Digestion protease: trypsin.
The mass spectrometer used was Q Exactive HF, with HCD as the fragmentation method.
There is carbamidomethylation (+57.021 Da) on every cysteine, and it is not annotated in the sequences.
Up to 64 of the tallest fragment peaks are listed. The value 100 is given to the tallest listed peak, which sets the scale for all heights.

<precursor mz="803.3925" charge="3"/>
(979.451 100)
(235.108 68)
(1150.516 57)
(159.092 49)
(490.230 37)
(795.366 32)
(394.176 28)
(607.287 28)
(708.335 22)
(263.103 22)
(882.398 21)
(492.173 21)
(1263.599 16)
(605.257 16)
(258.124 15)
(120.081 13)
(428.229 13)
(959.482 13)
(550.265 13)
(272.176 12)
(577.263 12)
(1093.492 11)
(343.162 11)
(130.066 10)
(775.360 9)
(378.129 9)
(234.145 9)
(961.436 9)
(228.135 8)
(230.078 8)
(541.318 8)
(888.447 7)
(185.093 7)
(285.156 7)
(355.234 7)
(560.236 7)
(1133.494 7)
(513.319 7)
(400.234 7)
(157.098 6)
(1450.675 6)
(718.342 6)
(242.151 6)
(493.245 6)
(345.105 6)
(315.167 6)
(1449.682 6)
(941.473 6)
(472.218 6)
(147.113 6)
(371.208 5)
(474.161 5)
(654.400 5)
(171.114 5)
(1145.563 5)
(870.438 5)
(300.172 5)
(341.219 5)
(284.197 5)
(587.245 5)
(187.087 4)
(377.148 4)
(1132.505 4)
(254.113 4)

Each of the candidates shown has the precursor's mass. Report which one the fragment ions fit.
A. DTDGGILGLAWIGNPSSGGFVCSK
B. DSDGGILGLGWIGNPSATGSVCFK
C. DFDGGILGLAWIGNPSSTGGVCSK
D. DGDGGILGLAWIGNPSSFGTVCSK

Answer: C
How many b and y ions does each candidate match? 4 for A, 1 for B, 24 for C and 5 for D.

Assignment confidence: very high, 99%
Assigned peaks: y1 147.11, y2 234.15, y3 394.18, y4 493.25, y5 550.27, y6 607.29, y7 708.34, y8 795.37, y9 882.40, y10 979.45, y10++ 490.23, y11 1093.49, y12 1150.52, y13 1263.60, y14 1449.68, b2 263.10, b3 378.13, b5 492.17, b6 605.26, b7 718.34, b8 775.36, b9 888.45, b10 959.48, b11 1145.56, y3-NH3 377.15, y10-H2O 961.44, y12-H2O 1132.51, y12-NH3 1133.49, b5-H2O 474.16, b6-H2O 587.25, b9-H2O 870.44, b10-H2O 941.47, a2 235.11, a6 577.26, internal GV 157.10, internal GI 171.11, internal PS 185.09, internal GGI 228.14, internal DGG 230.08, internal GLA 242.15, internal AW 258.12, internal WI-CO 272.18, internal GIL 284.20, internal IGN 285.16, internal WI 300.17, internal TGGV 315.17, internal GGIL 341.22, internal DGGI 343.16, internal LGLA 355.23, internal LAW 371.21, internal GLAW 428.23, imm. F 120.08, imm. W 159.09, y14 isotope 1450.68